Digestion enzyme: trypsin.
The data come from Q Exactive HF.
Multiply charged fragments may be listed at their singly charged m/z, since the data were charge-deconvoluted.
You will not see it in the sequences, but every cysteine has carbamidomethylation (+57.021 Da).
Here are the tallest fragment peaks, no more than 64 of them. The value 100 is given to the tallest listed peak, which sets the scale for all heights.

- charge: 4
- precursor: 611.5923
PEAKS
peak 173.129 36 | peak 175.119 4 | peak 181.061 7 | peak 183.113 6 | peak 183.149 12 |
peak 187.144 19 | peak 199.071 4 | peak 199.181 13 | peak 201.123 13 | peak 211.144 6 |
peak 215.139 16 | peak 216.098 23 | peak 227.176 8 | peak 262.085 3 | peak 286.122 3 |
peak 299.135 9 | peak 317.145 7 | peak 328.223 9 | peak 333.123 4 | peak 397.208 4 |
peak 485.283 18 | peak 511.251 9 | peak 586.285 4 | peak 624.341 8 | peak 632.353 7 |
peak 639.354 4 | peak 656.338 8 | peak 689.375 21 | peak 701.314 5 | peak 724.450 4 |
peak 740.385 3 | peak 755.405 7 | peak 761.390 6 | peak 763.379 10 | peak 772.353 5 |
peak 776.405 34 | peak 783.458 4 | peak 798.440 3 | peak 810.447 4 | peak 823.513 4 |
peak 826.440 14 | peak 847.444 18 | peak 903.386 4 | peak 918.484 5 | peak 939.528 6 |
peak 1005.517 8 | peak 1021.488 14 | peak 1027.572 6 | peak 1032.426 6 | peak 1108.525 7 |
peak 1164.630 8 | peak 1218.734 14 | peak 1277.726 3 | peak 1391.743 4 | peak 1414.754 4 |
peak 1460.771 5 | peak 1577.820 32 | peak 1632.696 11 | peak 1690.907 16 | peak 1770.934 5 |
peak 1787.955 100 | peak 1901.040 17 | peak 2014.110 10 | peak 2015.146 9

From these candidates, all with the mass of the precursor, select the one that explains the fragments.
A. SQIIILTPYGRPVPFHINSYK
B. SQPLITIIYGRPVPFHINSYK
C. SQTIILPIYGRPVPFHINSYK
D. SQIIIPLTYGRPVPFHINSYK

SQTIILPIYGRPVPFHINSYK, choice C.

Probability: 99%
Matched peaks: 199.071 b2-NH3, 216.098 b2, 299.135 b3-H2O, 317.145 b3, 328.223 internal-TII, 397.208 y3, 511.251 y4, 624.341 y5, 761.390 y6, 1005.517 y8, 1414.754 y12, 1577.820 y13, 1690.907 y14, 1770.934 y15-NH3, 1787.955 y15, 1901.040 y16, 2014.110 y17